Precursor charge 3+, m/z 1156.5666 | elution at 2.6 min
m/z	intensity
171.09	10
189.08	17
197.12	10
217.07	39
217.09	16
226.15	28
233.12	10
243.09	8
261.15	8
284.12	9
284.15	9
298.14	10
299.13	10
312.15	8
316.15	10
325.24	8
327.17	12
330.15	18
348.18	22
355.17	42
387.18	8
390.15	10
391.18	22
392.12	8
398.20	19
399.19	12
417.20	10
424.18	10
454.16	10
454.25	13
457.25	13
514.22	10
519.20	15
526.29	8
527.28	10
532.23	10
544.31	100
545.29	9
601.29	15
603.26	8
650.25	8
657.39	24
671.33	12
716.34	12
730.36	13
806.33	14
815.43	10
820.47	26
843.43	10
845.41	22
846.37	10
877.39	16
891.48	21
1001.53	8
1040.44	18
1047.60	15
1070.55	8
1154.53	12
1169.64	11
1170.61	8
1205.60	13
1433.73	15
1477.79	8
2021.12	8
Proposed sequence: SELSDAPAWVFEDPKVPYEEMGVAYIPVSNK (confidence 90%)
Mods: none | Formula: C159H235N35O50S | Mass error: +3.9 ppm | Intensity explained: 32% | Bonds covered: 8 of 30 | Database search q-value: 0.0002 | Observed mass: 3466.678 Da | Residues the ladder does not order: S1-S4, P7-M21, G22-V23, P27-K31
Ions assigned: 189.08 [a2], 312.15 [b3-H2O], 316.15 [int(LSD)], 399.19 [b4-H2O], 417.20 [b4], 514.22 [b5-H2O], 519.20 [int(PYEE)], 527.28 [y5-NH3], 532.23 [b5], 544.31 [y5], 603.26 [b6], 657.39 [y6], 730.36 [int(PAWVFE)], 820.47 [y7], 891.48 [y8], 1047.60 [y10]

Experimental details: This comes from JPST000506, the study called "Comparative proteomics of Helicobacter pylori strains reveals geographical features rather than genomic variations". Sample conditions: organism: Helicobacter pylori. Proteolysis was carried out with trypsin.